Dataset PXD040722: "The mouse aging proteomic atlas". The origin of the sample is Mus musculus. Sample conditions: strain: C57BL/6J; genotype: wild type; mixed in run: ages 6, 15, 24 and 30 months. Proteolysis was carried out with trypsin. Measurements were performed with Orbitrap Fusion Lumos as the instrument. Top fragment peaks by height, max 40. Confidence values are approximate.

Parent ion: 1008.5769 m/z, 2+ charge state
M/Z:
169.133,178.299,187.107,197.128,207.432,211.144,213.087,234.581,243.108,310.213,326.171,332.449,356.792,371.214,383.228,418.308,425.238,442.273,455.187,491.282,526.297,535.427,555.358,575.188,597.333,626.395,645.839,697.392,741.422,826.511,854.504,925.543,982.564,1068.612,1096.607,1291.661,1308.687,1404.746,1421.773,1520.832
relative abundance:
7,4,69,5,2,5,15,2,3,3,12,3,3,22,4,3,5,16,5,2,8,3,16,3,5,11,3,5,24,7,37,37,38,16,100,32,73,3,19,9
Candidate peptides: {"(tmtpro)-HIADLAGNPDLVLPVPA": "99%"}
Calculated mass: 2015.1376 Da | Intensity explained: 90% | Organism: Mus musculus | Specificity: one end was not made by the enzyme
Matched peaks:
| m/z | ion |
|---|---|
| 169.133 | internal PV-CO |
| 187.107 | y(2) |
| 197.128 | internal PV |
| 211.144 | internal LP |
| 213.087 | internal PD |
| 243.108 | internal AGN |
| 310.213 | internal VLP |
| 326.171 | internal PDL |
| 383.228 | y(4) |
| 425.238 | internal PDLV |
| 442.273 | b(1) |
| 555.358 | b(2) |
| 597.333 | b(9)++ |
| 626.395 | b(3) |
| 645.839 | b(10)-H2O++ |
| 741.422 | b(4) |
| 826.511 | a(5) |
| 854.504 | b(5) |
| 925.543 | b(6) |
| 982.564 | b(7) |
| 1068.612 | a(8) |
| 1096.607 | b(8) |
| 1291.661 | b(10)-NH3 |
| 1308.687 | b(10) |
| 1404.746 | b(11)-NH3 |
| 1421.773 | b(11) |
| 1520.832 | b(12) |